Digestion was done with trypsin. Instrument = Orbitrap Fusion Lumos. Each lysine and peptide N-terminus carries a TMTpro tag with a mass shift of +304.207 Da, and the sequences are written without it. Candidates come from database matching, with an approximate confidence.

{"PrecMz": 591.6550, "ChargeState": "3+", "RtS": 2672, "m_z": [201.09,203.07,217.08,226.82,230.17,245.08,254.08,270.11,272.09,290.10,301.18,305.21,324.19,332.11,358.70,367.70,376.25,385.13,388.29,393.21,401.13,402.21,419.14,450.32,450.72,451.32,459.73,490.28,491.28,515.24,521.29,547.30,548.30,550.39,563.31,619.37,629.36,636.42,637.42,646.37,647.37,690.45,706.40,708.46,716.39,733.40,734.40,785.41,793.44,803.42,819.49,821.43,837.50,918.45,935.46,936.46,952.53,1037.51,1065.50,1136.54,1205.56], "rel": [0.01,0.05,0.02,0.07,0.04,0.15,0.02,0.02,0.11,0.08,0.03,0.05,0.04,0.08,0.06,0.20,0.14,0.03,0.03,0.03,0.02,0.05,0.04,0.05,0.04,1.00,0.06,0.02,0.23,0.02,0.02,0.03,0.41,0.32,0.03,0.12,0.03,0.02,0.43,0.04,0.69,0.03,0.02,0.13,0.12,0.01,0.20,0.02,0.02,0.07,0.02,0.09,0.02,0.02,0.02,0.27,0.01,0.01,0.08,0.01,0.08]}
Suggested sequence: AN(deam)GVSSDEASVK
Probability correct: 0.99
Elemental formula: C62[13C]14H127N15[15N]4O28
Monoisotopic mass: 1771.9449 Da
Precursor mass error: -1.0 ppm
Explained intensity: 84%
Bond coverage: 11 of 11
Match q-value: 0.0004
From protein: Chalcone isomerase domain-containing protein (Bd1761, Q6MM80)
Position in protein: 144-155
Protein's organism: Bdellovibrio bacteriovorus
Measured neutral mass: 1771.943 Da
Fragment assignments:
201.09	int. EA
203.07	int. SD
217.08	int. DE-CO
245.08	int. DE
272.09	int. SSD-H2O
290.10	int. SSD
305.21	whole tag
332.11	int. SDE
376.25	b1
419.14	int. SSDE
451.32	y1
491.28	b2
548.30	b3
550.39	y2
619.37	a4
629.36	b4-H2O
637.42	y3
647.37	b4
690.45	y4-H2O
706.40	a5
708.46	y4
716.39	b5-H2O
734.40	b5
793.44	a6
803.42	b6-H2O
819.49	y5-H2O
821.43	b6
837.50	y5
918.45	b7-H2O
936.46	b7
952.53	y6
1037.51	a8
1065.50	b8
1136.54	b9
1205.56	b10-H2O